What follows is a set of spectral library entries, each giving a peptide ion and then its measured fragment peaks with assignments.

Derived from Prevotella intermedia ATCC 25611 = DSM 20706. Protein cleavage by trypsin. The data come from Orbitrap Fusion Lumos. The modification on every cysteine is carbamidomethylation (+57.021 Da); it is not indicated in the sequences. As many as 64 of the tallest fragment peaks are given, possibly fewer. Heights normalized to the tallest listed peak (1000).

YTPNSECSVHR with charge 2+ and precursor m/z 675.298
• 101.070[21]
• 101.471[17]
• 103.910[19]
• 110.071[32] (H immonium)
• 115.594[23]
• 121.586[25]
• 125.228[27]
• 127.718[27]
• 129.102[122]
• 130.086[32]
• 136.075[142] (Y immonium)
• 147.113[41]
• 156.778[26]
• 167.081[30]
• 175.118[201] (y1)
• 178.242[73]
• 184.107[106] (internal-PN-CO)
• 192.101[250]
• 195.075[35]
• 202.084[33]
• 212.102[332] (internal-PN)
• 228.971[34]
• 237.123[404] (a2)
• 239.150[66]
• 240.134[50]
• 265.118[168] (b2)
• 292.034[36]
• 299.135[48] (internal-PNS)
• 302.293[40]
• 312.177[123] (y2)
• 315.590[33]
• 327.222[32]
• 344.436[33]
• 347.277[34]
• 410.163[38]
• 411.147[34]
• 420.857[33]
• 428.176[46] (internal-PNSE)
• 494.715[110] (y8²⁺)
• 498.276[108] (y4)
• 500.205[42]
• 534.237[123] (y9-H2O²⁺)
• 534.730[288] (y9-NH3²⁺)
• 543.242[1000] (y9²⁺)
• 546.299[45]
• 593.767[68] (y10²⁺)
• 594.269[85] (y10²⁺ isotope)
• 658.307[266] (y5)
• 665.862[59]
• 666.293[62] (precursor-H2O²⁺)
• 666.795[68] (precursor-H2O²⁺ isotope)
• 787.350[134] (y6)
• 874.382[503] (y7)
• 971.408[50]
• 988.424[318] (y8)
• 999.398[69]
• 1065.490[77]
• 1068.450[101] (y9-NH3)
• 1085.476[663] (y9)
• 1090.585[77]
• 1091.588[158]
• 1095.039[34]
• 1182.612[35]
• 1327.022[37]
Match confidence: firm, 99%

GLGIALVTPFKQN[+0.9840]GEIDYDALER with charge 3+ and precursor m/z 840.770
• 110.071[140]
• 120.080[343] (F immonium)
• 129.102[585]
• 136.075[313] (Y immonium)
• 143.118[917] (a2)
• 147.112[151]
• 159.091[212]
• 169.133[109]
• 171.113[531] (b2)
• 173.128[118] (internal-VT-CO)
• 175.119[424] (y1)
• 185.128[277] (internal-IA)
• 185.165[121] (internal-LV-CO)
• 197.128[175]
• 199.107[133] (internal-TP)
• 201.123[109] (internal-VT)
• 211.181[125]
• 213.160[121] (internal-LV)
• 217.133[281] (internal-PF-CO)
• 228.134[759] (b3)
• 239.176[110]
• 242.150[283] (internal-GIA)
• 245.128[221] (internal-PF)
• 254.150[127]
• 276.171[151] (internal-FK)
• 284.196[184] (internal-LGI)
• 299.171[327]
• 310.212[184]
• 313.224[479] (a4)
• 341.219[139] (b4)
• 346.176[143] (internal-TPF)
• 367.235[184]
• 369.225[365]
• 373.224[492] (internal-PFK)
• 384.261[377] (a5)
• 412.256[362] (b5)
• 488.283[708] (y4)
• 497.346[196]
• 501.282[173] (internal-PFKQ)
• 602.330[109]
• 603.311[152] (y5)
• 616.309[185] (internal-PFKQN[+0.9840])
• 626.328[182]
• 766.375[674] (y6)
• 776.370[286] (y13²⁺)
• 881.401[638] (y7)
• 889.427[120] (y15-H2O²⁺)
• 890.420[166]
• 898.430[397] (y15²⁺)
• 898.932[694] (y15²⁺ isotope)
• 940.451[134]
• 948.955[390] (y16²⁺)
• 949.455[632] (y16²⁺ isotope)
• 994.486[307] (y8)
• 1055.030[189] (y18²⁺)
• 1090.549[385] (y19²⁺)
• 1180.549[1000] (y10)
• 1277.571[130] (y11-H2O)
• 1295.575[974] (y11)
• 1405.622[145] (y12-H2O)
• 1406.611[451] (y12-NH3)
• 1423.636[492] (y12)
• 1551.728[154] (y13)
• 1795.852[200] (y15)
Match confidence: firm, 99%

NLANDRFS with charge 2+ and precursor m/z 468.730
• 84.044[35]
• 84.080[96]
• 86.096[368] (L/I immonium)
• 87.055[59] (a1)
• 88.039[235] (y1-H2O)
• 101.071[41]
• 106.050[31] (y1)
• 110.071[74]
• 112.087[27] (R-NH3 immonium)
• 112.112[28]
• 120.080[163] (F immonium)
• 129.102[226]
• 130.086[58]
• 136.075[99]
• 141.102[42]
• 147.113[75]
• 155.081[31]
• 155.118[158]
• 157.133[57]
• 173.128[140]
• 175.119[94]
• 178.245[46]
• 182.129[34]
• 183.113[261]
• 195.112[29]
• 200.139[870] (a2)
• 201.123[97]
• 205.108[70]
• 211.107[54] (b2-NH3)
• 221.128[240]
• 228.134[223] (b2)
• 237.135[126]
• 240.133[32]
• 249.124[35]
• 265.119[67]
• 299.171[48] (b3)
• 367.695[29]
• 384.202[51]
• 389.251[29]
• 409.220[125] (y3)
• 416.702[31]
• 440.186[34]
• 451.704[27]
• 457.215[78] (internal-ANDR)
• 472.286[28]
• 488.319[45]
• 524.246[88] (y4)
• 556.330[43]
• 571.356[41]
• 576.289[52]
• 619.321[38]
• 620.326[83]
• 621.265[34] (y5-NH3)
• 621.322[71]
• 637.290[49]
• 638.288[372] (y5)
• 649.254[36]
• 664.440[51]
• 686.324[60]
• 692.304[39] (y6-NH3)
• 709.325[1000] (y6)
• 736.361[43]
• 822.409[58] (y7)
• 832.393[276]
Match confidence: firm, 99%

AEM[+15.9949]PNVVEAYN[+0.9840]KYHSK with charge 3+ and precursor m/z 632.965
• 110.071[149] (H immonium)
• 129.102[697] (y1-H2O)
• 131.081[142]
• 136.075[504] (Y immonium)
• 147.112[428] (y1)
• 155.081[147]
• 159.076[230]
• 167.081[112]
• 169.097[158]
• 173.092[448] (a2)
• 175.118[167]
• 185.092[158]
• 186.124[105]
• 195.076[120]
• 197.092[140]
• 201.087[705] (b2)
• 201.123[126]
• 212.103[401]
• 214.118[208]
• 226.118[155]
• 228.133[139]
• 234.144[182] (y2)
• 239.954[110]
• 252.171[125]
• 254.150[121]
• 262.139[119]
• 277.084[185]
• 283.177[111]
• 311.172[490] (internal-PNV)
• 330.111[234] (b3-H2O)
• 348.122[440] (b3)
• 371.203[160] (y3)
• 410.239[210] (internal-PNVV)
• 413.185[130]
• 458.208[124] (internal-M[+15.9949]PNV)
• 490.267[137]
• 517.257[156] (y13³⁺)
• 527.277[241]
• 534.267[338] (y4)
• 545.288[164]
• 583.319[134]
• 584.299[151]
• 589.783[173]
• 600.344[288]
• 609.314[138]
• 627.986[119]
• 662.363[312] (y5)
• 693.359[143] (b7-CH4SO)
• 775.386[485] (y13²⁺)
• 777.389[509] (y6)
• 795.354[118]
• 816.904[172]
• 819.458[115]
• 825.361[1000]
• 849.909[127]
• 882.464[146]
• 906.473[268]
• 978.524[997]
• 1011.489[251] (y8)
• 1053.551[194]
• 1123.514[157] (y9-NH3)
• 1140.528[393] (y9)
• 1239.595[384] (y10)
• 1757.379[135]
Match confidence: firm, 99%